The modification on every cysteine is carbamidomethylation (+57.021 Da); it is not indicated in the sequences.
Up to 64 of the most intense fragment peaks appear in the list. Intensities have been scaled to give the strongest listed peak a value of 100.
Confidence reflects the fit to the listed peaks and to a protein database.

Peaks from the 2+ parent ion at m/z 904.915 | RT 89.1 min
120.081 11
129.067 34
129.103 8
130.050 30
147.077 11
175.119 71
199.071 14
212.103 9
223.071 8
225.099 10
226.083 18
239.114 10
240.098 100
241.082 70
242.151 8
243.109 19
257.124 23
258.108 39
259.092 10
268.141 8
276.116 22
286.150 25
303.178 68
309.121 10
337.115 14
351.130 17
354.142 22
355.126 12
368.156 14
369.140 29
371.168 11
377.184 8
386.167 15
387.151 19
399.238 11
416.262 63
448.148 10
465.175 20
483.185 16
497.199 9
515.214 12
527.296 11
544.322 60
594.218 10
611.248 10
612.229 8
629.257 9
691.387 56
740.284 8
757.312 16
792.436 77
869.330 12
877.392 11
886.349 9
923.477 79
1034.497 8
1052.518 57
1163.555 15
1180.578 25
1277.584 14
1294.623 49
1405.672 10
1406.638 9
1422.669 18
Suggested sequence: (+42.01)-SEQQNQEMTFQIQR (prob. 99%)
Calculated monoisotopic mass: 1807.8159 Da
Explained intensity: 79%
Cleavages seen: 13 of 13
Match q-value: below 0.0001
Protein: Protein-export protein SecB (secB, B4F139)
Measured neutral mass: 1807.815 Da
Peak labels: Imm-F 120.08, b1 130.05, y1 175.12, internal EQ-H2O 240.10, b2-H2O 241.08, internal QI 242.15, internal QN 243.11, internal QQ 257.12, internal EQ 258.11, b2 259.09, y2-NH3 286.15, y2 303.18, internal EQQ-H2O 368.16, b3-H2O 369.14, internal QQN 371.17, internal TFQ 377.18, internal EQQ 386.17, b3 387.15, y3-NH3 399.24, y3 416.26, b4-H2O 497.20, b4 515.21, y4-NH3 527.30, y4 544.32, b5-H2O 611.25, b5-NH3 612.23, b5 629.26, y5 691.39, b6-NH3 740.28, b6 757.31, y6 792.44, b7-NH3 869.33, b7 886.35, y7 923.48, y8-H2O 1034.50, y8 1052.52, y9-NH3 1163.56, y9 1180.58, y10-NH3 1277.58, y10 1294.62, y11 1422.67

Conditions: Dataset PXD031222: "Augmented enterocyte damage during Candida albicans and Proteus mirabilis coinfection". Species listed for the study: Candida albicans and Proteus mirabilis HI4320. Sample details: strain: HI4320; medium: KBM cell culture medium; treatment: none (unconditioned medium); time: 5 h. Digestion protease: trypsin. Source instrument: Q Exactive HF.